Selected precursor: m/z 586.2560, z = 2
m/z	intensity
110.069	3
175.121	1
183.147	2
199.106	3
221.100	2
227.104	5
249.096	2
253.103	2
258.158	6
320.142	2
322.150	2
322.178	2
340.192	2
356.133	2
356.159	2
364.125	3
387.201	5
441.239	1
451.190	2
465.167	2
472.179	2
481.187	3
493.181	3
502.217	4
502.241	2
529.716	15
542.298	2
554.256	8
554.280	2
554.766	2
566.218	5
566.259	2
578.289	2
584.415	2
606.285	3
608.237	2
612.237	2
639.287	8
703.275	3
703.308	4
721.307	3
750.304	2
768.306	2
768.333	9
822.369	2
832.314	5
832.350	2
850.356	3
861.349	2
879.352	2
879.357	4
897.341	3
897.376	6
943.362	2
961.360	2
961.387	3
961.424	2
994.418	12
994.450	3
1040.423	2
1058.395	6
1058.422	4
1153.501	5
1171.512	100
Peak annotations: imm. H (110.069); y1+ (175.121); a2+ (183.147); y2+ (322.150); b3-H2O+ (322.178); b3+ (340.192); y3+ (451.190); y7-H2O++ (472.179); y7++ (481.187); y8++ (529.716); prec-CH4SO++ (554.256); y4+ (566.218); a5+ (578.289); b5+ (606.285); y5+ (703.275); b6-H2O+ (703.308); b6+ (721.307); y6+ (832.314); b7-H2O+ (832.350); b7+ (850.356); y7-H2O+ (943.362); y7+ (961.360); y8-CH4SO+ (994.418); y8-H2O+ (1040.423); y8+ (1058.422)
Assignment: LPEEHDEM(ox)R (99%)
PTMs: oxidation on M8
Elemental formula: C47H74N14O19S
Precursor error: -0.1 ppm
Backbone bonds with an ion: 8 of 8
Observed mass: 1170.497 Da
Stretches of unproven order: none

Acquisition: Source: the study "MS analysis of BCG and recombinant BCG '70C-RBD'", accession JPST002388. The sample: organism: Mycobacterium bovis BCG; medium: Sauton medium; extract: SDS-PAGE gel band, in-gel trypsin digest. The enzyme used for digestion was trypsin. Run on TripleTOF 5600.